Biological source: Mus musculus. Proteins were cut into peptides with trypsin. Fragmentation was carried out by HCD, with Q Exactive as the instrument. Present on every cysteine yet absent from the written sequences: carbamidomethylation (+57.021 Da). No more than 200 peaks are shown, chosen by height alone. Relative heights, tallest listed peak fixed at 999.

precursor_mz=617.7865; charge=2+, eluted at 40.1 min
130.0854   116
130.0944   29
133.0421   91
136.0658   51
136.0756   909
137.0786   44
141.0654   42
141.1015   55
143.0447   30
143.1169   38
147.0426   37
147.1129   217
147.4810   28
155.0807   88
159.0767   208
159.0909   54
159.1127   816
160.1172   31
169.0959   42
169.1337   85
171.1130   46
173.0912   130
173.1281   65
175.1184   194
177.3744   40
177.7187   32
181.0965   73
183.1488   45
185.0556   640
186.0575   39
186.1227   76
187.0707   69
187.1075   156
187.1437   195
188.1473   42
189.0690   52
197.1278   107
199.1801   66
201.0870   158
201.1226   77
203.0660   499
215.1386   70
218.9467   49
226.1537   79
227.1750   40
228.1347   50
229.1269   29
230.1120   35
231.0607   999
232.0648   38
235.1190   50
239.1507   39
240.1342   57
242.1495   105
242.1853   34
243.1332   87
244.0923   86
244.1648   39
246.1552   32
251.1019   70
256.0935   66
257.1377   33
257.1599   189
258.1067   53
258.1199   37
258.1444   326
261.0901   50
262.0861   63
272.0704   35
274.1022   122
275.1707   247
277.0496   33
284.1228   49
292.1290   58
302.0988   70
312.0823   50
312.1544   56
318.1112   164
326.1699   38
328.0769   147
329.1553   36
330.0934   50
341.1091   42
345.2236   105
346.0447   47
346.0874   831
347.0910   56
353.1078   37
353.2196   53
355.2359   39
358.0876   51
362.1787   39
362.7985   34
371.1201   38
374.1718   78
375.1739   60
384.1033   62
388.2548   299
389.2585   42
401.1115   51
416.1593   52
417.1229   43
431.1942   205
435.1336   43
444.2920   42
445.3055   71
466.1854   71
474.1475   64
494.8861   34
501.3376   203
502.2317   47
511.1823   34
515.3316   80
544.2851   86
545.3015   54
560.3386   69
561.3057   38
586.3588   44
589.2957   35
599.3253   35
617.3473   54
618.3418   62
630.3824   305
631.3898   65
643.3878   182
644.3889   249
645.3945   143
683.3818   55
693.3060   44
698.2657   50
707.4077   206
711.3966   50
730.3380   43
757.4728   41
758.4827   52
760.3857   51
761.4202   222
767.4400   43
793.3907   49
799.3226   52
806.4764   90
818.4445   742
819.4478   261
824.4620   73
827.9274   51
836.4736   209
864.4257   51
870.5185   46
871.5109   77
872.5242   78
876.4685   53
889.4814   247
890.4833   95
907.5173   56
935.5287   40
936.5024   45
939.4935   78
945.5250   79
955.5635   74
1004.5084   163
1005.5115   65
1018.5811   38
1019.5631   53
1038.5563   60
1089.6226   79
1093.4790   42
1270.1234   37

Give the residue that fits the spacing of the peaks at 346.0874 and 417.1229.
The gap equals 71.0355 and corresponds to alanine (A), which has a residue mass of 71.0371.

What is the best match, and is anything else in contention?
DDDAGMELLQK 99%

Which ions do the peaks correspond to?
y1-NH3 130.0854; y1 147.1129; a2 203.0660; b2 231.0607; b2 isotope 232.0648; internal DAG 244.0923; y2-H2O 257.1599; y2-NH3 258.1444; y2 275.1707; internal DDA 302.0988; internal GME 318.1112; b3-H2O 328.0769; b3 346.0874; b3 isotope 347.0910; internal LLQ 355.2359; internal MEL 374.1718; y3 388.2548; y3 isotope 389.2585; b4 417.1229; internal GMEL 431.1942; b5 474.1475; y4 501.3376; y5 630.3824; y5 isotope 631.3898; y6 761.4202; y7 818.4445; y7 isotope 819.4478; y8 889.4814; y8 isotope 890.4833; y9 1004.5084; y9 isotope 1005.5115

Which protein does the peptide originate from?
Stromelysin-1 (Mmp3, P28862), residues 26 to 36.